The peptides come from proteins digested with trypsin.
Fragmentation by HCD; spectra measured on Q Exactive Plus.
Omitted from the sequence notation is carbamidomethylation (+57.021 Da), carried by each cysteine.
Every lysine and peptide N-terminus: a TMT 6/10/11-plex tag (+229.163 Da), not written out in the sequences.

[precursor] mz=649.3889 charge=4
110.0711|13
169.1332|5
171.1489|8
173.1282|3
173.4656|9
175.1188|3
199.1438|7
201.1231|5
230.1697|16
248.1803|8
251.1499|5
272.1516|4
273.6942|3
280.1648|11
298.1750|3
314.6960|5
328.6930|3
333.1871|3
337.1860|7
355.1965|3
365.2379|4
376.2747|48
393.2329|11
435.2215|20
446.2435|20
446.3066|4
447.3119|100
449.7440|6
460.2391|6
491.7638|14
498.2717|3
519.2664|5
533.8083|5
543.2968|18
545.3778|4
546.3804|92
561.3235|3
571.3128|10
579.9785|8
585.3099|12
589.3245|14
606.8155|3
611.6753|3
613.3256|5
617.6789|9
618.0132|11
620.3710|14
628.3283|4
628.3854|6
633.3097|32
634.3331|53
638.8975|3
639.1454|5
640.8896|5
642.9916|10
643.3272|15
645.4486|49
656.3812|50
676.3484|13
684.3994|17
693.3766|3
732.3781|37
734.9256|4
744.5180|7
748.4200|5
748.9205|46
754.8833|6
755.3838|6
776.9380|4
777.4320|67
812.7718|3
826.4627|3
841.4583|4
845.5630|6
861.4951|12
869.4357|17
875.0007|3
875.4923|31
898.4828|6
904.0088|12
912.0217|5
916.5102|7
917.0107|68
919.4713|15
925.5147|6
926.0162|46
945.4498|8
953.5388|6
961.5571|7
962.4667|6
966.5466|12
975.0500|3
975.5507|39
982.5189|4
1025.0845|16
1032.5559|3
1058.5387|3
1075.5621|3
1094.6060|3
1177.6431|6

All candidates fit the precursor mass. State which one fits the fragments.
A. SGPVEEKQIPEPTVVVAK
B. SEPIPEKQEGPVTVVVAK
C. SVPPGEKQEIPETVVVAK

Answer: B, SEPIPEKQEGPVTVVVAK.

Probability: 99%
Assignments: {"y2": 447.31, "y3": 546.38, "b13-H2O++": 917.01, "b10++": 777.43, "b4": 656.38, "y4": 645.45, "y1": 376.27, "b13++": 926.02, "b9++": 748.92, "b14++": 975.55, "b12++": 875.49, "b2": 446.24, "b3": 543.30, "b8++": 684.40, "intact tag": 230.17, "b15++": 1025.08, "b7++": 620.37, "b14-H2O++": 966.55, "int. PVT-H2O": 280.16, "int. VV-CO": 171.15, "int. VV": 199.14, "y5": 744.52, "a4": 628.39, "int. PEKQEG": 898.48, "y6": 845.56, "int. VT": 201.12, "int. PEKQE": 841.46, "y3++": 273.69, "int. VT-CO": 173.13, "int. PVT": 298.18, "int. GPVT": 355.20}